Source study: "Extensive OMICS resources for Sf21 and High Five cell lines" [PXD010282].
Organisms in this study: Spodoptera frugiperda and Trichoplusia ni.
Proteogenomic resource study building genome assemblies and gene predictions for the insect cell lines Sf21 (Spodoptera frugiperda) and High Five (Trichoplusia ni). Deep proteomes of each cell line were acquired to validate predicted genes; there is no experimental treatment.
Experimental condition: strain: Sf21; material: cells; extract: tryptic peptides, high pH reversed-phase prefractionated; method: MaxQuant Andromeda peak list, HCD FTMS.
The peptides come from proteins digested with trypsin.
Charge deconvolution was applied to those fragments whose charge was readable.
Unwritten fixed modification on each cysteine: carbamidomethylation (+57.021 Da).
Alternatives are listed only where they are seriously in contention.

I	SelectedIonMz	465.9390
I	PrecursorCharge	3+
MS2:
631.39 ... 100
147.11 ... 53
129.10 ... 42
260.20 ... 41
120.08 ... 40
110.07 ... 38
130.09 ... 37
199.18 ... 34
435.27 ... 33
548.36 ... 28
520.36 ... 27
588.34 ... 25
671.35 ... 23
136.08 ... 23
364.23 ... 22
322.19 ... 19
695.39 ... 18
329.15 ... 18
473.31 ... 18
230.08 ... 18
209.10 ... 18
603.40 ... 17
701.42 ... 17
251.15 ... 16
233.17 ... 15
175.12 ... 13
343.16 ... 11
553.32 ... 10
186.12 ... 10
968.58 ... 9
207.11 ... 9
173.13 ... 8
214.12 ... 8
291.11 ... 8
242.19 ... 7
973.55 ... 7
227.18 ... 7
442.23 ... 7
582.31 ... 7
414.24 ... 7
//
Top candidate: LLHALM[Oxidation]LDNVLK
Assignment confidence: 0.99
Modifications: oxidation on M6
Elemental formula: C63H110N16O17S
Calculated monoisotopic mass: 1394.7956 Da
Bond coverage: 9 of 11
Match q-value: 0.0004
Order not shown by the fragments: N9-V10
Fragment matches: 147.11 [y1]; 260.20 [y2]; 473.31 [y4]; 588.34 [y5]; 701.42 [y6]; 227.18 [b2]; 364.23 [b3]; 435.27 [b4]; 548.36 [b5]; 695.39 [b6]; 129.10 [y1-H2O]; 130.09 [y1-NH3]; 242.19 [y2-H2O]; 968.58 [y9-CH4SO]; 631.39 [b6-CH4SO]; 973.55 [b9-CH4SO]; 199.18 [a2]; 520.36 [a5]; 186.12 [internal NV-CO]; 209.10 [internal HA]; 214.12 [internal NV]; 230.08 [internal DN]; 251.15 [internal LH]; 322.19 [internal LHA]; 329.15 [internal DNV]; 343.16 [internal LDN]; 442.23 [internal LDNV]; 110.07 [imm(H)]